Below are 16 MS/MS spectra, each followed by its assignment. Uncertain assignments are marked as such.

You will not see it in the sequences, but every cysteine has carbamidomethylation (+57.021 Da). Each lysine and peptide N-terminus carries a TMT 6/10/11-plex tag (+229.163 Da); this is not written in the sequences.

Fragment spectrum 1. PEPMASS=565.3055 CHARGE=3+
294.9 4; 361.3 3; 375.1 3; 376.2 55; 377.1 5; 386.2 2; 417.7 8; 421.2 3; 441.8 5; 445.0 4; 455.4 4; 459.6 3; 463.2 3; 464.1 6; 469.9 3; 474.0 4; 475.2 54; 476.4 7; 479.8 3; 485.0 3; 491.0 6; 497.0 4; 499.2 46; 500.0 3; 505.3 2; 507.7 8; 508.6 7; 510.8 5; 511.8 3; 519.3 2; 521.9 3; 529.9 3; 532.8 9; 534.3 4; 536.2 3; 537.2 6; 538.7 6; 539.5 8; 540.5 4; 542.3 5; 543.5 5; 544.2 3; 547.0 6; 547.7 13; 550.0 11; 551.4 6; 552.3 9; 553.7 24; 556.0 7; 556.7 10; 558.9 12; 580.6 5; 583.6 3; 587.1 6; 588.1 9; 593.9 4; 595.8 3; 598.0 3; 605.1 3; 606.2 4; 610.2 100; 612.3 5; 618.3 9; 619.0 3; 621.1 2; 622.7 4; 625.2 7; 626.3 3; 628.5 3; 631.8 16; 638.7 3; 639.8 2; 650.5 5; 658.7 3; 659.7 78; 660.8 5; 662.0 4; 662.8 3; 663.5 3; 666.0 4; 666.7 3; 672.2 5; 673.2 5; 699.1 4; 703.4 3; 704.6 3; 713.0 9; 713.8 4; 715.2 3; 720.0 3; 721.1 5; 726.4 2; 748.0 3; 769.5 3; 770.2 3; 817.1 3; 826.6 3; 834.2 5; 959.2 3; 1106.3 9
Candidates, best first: unidentified

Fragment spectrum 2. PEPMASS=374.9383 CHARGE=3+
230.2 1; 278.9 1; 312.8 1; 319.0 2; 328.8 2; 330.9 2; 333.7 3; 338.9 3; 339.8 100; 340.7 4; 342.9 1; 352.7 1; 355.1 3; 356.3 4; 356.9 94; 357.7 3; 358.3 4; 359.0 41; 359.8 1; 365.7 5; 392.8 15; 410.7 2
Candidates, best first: unknown

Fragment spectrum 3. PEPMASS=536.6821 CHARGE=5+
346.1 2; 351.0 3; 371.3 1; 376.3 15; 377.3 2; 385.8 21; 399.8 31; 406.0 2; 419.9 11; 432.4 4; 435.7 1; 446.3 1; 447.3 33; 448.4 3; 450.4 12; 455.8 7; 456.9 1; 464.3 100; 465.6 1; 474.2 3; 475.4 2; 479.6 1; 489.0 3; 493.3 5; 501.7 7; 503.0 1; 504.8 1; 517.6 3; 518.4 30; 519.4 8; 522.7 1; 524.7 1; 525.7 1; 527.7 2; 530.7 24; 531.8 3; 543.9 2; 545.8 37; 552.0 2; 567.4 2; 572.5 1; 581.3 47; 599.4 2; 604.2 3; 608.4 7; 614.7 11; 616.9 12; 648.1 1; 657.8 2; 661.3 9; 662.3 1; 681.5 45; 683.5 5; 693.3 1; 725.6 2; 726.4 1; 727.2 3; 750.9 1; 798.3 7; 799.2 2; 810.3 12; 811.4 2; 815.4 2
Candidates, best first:
  NKHPDEDAVESEEHEVK	95%
Modified residues: only the fixed ones
Precursor mass error: -0.6 ppm
Taxon: Mus musculus
Peak identities: 376.3 y1; 608.4 y8 2+; 657.8 y9 2+; 614.7 y14 3+; 419.9 b3 2+; 377.3 y1 isotope

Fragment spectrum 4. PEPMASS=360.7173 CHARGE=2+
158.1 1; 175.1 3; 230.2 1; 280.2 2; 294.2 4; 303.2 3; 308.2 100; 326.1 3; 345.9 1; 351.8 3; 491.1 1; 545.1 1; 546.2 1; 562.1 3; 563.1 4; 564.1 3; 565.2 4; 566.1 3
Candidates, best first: none found

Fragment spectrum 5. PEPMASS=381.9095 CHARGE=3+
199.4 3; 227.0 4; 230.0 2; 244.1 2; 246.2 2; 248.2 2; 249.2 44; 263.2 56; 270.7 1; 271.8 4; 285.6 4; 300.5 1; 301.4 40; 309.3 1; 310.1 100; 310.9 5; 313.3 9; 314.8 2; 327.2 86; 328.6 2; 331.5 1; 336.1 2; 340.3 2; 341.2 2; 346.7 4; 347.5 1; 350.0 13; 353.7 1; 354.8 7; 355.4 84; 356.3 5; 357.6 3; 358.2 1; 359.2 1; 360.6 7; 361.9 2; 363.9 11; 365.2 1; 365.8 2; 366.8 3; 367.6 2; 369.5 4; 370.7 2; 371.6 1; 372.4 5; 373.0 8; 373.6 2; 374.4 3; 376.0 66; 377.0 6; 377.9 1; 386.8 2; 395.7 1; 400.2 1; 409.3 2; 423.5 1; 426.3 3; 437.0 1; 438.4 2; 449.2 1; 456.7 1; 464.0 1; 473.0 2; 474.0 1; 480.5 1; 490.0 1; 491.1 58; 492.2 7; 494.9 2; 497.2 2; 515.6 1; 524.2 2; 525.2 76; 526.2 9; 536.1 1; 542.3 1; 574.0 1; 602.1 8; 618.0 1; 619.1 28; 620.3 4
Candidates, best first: no confident match

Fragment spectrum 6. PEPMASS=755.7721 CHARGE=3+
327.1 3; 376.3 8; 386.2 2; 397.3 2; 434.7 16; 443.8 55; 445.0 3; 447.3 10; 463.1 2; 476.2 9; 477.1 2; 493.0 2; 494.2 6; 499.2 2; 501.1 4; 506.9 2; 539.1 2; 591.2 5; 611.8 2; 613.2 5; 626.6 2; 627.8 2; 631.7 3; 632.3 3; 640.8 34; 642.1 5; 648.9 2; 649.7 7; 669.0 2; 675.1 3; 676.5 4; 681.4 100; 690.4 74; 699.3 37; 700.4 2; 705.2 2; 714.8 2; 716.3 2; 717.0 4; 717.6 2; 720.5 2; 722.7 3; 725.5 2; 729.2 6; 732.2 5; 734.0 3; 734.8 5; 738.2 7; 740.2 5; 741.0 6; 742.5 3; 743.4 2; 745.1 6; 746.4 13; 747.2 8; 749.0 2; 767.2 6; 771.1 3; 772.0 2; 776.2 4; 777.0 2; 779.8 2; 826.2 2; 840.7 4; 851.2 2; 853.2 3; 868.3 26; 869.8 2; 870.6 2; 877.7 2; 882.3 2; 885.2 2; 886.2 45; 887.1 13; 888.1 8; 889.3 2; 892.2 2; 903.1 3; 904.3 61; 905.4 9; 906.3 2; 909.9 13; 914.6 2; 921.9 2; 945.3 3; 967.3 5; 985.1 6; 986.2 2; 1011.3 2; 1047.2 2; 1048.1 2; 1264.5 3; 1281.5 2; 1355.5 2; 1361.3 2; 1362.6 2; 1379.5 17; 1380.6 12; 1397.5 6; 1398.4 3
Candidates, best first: no reliable match

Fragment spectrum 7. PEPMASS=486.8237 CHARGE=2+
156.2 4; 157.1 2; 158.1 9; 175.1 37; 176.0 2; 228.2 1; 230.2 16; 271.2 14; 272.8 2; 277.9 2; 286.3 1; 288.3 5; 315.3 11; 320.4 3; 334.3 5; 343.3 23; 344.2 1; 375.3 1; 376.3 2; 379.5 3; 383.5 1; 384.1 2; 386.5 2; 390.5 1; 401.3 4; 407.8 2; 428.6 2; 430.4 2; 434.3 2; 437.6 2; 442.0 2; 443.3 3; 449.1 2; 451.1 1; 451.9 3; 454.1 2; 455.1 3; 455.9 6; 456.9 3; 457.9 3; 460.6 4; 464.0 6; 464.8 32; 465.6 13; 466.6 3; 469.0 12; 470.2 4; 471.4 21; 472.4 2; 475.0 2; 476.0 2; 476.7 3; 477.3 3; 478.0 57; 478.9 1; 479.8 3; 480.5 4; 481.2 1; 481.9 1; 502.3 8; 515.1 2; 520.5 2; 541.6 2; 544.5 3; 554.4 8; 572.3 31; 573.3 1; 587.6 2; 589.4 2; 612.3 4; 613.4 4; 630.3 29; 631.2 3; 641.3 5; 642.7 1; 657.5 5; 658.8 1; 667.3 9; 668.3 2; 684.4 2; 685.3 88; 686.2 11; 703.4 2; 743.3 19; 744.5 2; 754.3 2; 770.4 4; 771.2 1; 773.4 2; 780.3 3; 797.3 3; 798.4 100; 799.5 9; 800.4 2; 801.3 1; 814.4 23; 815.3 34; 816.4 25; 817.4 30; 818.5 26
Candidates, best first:
  LGATLLR	85%
  other	15%
Modified residues: only the fixed ones
Precursor mass error: -0.2 ppm
Peak identities: 175.1 y1; 288.3 y2; 401.3 y3; 502.3 y4; 630.3 y6; 343.3 b1; 471.4 b3; 572.3 b4; 685.3 b5; 798.4 b6; 158.1 y1-NH3; 271.2 y2-NH3; 612.3 y6-H2O; 613.4 y6-NH3; 554.4 b4-H2O; 667.3 b5-H2O; 315.3 a1; 443.3 a3; 478.0 prec-H2O 2+; 472.4 b3 isotope; 573.3 b4 isotope; 631.2 y6 isotope; 668.3 b5-H2O isotope; 686.2 b5 isotope; 799.5 b6 isotope

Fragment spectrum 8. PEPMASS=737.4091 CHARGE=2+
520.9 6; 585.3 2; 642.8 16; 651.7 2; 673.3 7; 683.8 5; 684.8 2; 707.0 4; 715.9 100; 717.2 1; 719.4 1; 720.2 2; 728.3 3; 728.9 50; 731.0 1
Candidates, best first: unidentified

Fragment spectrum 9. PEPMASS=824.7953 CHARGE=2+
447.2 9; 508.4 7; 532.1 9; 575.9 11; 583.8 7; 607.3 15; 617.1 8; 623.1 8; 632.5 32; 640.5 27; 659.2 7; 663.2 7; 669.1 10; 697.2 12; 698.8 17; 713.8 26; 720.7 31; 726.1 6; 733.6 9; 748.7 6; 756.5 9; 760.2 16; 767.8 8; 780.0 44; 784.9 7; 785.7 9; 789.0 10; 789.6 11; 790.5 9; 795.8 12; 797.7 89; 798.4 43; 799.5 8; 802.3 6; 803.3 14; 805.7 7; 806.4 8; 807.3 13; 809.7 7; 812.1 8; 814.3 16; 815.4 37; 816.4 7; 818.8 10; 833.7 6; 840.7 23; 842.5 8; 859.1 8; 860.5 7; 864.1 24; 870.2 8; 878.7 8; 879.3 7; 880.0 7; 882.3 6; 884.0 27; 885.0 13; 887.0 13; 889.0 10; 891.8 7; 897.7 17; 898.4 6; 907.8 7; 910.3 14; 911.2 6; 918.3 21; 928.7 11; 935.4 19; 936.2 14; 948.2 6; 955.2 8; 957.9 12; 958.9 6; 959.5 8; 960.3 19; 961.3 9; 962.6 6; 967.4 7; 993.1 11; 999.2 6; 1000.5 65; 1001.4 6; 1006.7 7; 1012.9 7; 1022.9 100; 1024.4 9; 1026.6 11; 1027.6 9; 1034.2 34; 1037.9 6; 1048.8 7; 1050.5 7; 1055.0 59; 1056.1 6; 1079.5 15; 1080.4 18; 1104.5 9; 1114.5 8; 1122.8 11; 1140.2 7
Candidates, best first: no reliable match

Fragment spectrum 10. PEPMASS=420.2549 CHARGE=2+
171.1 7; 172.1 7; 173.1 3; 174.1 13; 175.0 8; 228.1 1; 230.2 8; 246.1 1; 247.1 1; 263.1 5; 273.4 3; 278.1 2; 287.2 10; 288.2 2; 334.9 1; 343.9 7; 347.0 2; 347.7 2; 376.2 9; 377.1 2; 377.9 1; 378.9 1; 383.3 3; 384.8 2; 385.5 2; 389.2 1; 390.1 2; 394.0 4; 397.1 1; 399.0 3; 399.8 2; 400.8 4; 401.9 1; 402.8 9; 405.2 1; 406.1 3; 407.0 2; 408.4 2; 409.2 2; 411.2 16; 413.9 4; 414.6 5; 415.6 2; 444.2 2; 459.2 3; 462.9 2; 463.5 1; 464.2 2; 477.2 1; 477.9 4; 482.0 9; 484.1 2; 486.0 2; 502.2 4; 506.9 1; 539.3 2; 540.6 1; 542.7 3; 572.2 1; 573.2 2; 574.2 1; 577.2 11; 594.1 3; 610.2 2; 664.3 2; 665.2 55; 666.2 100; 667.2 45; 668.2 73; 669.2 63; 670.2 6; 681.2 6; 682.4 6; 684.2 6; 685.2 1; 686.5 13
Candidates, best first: unknown

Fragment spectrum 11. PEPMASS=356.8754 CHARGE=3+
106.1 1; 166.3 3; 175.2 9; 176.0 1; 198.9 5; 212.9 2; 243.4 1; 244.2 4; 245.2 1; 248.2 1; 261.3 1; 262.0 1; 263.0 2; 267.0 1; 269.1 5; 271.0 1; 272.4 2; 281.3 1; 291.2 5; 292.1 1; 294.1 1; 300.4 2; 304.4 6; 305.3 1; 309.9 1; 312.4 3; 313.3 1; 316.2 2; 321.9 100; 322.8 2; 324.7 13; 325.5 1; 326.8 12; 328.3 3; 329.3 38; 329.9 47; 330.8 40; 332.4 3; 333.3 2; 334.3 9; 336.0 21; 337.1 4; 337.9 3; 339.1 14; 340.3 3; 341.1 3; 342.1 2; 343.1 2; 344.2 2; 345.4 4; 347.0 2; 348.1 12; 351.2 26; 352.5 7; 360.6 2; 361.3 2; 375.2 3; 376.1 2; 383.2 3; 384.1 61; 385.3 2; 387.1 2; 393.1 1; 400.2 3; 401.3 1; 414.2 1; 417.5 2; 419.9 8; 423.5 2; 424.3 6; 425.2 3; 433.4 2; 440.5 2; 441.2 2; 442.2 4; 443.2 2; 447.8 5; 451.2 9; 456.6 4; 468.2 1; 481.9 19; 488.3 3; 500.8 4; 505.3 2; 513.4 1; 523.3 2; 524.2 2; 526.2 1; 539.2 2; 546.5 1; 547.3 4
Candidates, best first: no reliable match

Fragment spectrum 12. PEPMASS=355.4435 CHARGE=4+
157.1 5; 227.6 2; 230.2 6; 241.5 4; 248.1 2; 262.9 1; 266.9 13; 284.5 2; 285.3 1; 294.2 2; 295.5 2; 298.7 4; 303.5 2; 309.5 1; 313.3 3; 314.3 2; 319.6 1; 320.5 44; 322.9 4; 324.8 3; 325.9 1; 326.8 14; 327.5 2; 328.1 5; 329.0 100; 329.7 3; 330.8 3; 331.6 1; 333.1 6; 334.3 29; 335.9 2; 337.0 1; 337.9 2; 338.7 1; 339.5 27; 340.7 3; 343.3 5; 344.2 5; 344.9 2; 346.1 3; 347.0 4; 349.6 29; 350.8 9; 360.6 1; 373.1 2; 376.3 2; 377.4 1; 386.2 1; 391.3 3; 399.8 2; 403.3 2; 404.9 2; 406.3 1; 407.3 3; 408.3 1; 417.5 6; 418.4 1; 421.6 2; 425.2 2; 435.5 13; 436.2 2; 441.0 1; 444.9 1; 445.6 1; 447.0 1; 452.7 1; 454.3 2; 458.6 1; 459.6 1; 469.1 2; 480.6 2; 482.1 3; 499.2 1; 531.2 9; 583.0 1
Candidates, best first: none found

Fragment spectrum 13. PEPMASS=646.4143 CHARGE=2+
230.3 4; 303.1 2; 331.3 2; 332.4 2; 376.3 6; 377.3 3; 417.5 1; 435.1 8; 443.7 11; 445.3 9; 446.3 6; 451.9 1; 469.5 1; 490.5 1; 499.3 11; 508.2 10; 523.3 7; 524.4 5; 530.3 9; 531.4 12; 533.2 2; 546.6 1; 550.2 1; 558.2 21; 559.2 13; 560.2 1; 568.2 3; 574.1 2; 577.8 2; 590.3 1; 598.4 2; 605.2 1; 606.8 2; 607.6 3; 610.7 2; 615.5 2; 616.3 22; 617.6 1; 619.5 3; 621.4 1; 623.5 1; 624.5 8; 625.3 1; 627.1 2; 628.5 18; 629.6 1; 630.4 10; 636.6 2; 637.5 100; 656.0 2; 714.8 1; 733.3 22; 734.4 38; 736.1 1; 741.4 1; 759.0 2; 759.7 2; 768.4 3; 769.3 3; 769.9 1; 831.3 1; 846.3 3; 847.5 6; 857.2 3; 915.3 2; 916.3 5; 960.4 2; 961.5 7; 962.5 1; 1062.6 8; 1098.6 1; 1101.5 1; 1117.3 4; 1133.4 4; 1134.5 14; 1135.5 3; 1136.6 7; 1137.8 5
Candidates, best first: no confident match

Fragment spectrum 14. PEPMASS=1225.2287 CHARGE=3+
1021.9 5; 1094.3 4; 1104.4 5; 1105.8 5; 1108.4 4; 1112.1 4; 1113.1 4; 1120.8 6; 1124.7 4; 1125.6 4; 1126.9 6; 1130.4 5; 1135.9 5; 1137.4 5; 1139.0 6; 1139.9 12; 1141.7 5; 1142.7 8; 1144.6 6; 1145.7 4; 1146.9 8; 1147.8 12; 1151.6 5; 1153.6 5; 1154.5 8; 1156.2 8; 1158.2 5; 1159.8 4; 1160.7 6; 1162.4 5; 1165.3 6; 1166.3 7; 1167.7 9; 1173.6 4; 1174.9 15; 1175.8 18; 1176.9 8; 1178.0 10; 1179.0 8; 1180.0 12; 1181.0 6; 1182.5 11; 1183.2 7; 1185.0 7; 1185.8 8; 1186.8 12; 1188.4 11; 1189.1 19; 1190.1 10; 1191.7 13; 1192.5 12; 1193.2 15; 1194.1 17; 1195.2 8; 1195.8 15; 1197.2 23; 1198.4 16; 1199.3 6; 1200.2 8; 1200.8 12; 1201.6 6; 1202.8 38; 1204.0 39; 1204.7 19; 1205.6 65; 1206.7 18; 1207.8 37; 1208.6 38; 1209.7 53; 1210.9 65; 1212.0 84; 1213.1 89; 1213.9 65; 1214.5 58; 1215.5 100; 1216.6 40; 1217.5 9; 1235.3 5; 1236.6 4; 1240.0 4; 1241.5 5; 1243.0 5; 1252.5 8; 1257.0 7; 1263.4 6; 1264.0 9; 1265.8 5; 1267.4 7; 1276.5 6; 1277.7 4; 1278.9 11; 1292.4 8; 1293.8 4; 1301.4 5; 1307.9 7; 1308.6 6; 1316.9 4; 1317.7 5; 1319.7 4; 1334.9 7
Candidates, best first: no peptide assigned

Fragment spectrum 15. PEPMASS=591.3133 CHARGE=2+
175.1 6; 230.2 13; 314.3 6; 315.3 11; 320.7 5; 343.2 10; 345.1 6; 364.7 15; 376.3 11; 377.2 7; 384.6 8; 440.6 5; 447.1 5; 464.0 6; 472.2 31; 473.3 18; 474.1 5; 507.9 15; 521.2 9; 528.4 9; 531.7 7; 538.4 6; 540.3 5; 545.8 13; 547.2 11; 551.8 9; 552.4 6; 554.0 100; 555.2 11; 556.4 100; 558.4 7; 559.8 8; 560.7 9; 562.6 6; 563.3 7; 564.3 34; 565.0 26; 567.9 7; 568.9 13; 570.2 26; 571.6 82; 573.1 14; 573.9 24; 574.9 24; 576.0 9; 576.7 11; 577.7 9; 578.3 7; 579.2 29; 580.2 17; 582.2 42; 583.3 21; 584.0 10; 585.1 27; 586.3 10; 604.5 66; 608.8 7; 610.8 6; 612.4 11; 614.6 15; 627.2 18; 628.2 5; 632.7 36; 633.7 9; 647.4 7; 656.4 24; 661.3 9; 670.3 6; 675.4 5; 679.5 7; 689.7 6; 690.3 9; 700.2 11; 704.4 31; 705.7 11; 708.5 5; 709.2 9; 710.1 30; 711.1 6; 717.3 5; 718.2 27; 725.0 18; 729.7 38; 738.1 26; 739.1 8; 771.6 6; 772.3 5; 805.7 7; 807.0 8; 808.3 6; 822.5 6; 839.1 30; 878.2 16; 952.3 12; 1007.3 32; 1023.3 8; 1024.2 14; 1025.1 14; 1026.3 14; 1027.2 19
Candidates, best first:
  IEVFCER	65%
  other	35%
Peak identities: 175.1 y1; 464.0 y3; 710.1 y5; 839.1 y6; 343.2 b1; 472.2 b2; 718.2 b4; 878.2 b5; 1007.3 b6; 447.1 y3-NH3; 582.2 prec-H2O 2+; 711.1 y5 isotope

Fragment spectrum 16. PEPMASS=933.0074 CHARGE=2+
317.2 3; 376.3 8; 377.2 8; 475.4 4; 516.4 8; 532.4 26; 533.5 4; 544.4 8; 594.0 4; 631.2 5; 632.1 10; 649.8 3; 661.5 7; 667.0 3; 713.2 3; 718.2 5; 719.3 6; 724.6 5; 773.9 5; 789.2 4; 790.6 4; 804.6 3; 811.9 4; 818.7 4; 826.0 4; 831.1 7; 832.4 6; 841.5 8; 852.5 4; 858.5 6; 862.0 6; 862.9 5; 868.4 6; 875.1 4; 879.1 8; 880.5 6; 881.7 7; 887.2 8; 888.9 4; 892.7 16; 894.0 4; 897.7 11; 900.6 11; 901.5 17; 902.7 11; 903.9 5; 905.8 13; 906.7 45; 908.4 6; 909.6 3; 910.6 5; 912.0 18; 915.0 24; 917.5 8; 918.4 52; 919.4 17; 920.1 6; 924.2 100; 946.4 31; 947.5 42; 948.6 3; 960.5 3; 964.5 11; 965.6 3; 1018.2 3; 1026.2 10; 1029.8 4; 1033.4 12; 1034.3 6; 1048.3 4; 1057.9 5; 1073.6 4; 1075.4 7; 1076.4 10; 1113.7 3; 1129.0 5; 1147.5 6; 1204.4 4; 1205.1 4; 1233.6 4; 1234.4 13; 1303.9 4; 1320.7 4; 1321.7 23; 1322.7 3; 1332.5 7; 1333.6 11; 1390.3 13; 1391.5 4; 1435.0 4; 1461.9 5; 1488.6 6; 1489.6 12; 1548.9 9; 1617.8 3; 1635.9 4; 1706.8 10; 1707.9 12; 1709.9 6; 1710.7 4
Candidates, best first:
  SNISSLDEQEGVK picked at isotope +1	90%
Modified residues: only the fixed ones
Peak identities: 376.3 y1; 475.4 y2; 532.4 y3; 789.2 y5; 918.4 y6; 1033.4 y7; 1233.6 y9; 1320.7 y10; 317.2 b1; 631.2 b4; 718.2 b5; 946.4 b7; 1075.4 b8; 1332.5 b10; 1488.6 b12; 901.5 y6-NH3; 533.5 y3 isotope; 919.4 y6 isotope; 1034.3 y7 isotope

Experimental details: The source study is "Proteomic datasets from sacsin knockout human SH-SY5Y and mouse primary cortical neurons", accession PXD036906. Origin (species): Mus musculus. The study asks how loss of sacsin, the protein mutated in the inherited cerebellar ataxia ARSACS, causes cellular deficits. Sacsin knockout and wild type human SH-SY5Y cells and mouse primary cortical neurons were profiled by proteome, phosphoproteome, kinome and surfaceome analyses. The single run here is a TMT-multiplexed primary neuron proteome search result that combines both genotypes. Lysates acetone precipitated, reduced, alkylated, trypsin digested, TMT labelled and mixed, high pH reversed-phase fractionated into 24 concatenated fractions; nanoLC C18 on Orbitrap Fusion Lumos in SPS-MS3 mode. Enzyme used for proteolysis: trypsin. MS/MS fragmentation: CID. Fragment tolerance: 0.5 m/z.